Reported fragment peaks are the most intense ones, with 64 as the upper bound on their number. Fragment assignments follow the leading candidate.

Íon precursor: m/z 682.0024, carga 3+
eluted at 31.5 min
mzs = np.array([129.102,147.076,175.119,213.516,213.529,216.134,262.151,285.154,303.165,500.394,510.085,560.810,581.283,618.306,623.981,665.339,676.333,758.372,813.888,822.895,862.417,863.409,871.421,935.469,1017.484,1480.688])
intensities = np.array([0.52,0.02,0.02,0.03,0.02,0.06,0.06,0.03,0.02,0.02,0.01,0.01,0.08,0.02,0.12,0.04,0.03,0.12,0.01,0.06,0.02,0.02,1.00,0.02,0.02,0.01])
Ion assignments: 175.119 = y_1+ +R; 262.151 = y_2+ +S; 1017.484 = y_9+; 665.339 = y_12++ +VGR; 758.372 = y_14++ +GE; 822.895 = y_15++ +E; 581.283 = y_16+++ +P; 935.469 = y_17++ +K; 623.981 = y_17+++; 303.165 = b_3+ +SSK; 871.421 = b_9+; 813.888 = y_15-H2O++; 862.417 = y_16-H2O++; 285.154 = b_3-H2O+; 147.076 = a_2+; 676.333 = prec-NH3+++; 216.134 = int(SK)
Shortlist:
  SSKPEGEVGRPLGETEESR, confident
Modifications: none
Formula: C83H138N26O34
Calculated monoisotopic mass: 2042.9869 Da
Precursor error: -0.7 ppm
Matched intensity: 73%
Bonds covered: 9 of 18
From protein: Signal-induced proliferation-associated 1-like protein 3 (Sipa1l3, G3X9J0)
Measured neutral mass: 2042.985 Da
Order not shown by the fragments: G6-E7, V8-G9, P11-E17

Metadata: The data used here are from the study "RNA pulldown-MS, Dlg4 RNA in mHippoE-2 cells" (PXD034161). The sample was obtained from Mus musculus. Sample conditions: strain: mHippoE-2; material: hippocampal cell line lysate; extract: RNA pulldown, streptavidin-agarose, biotin elution. Proteolysis: trypsin. Mass spectrometer used: Q Exactive HF.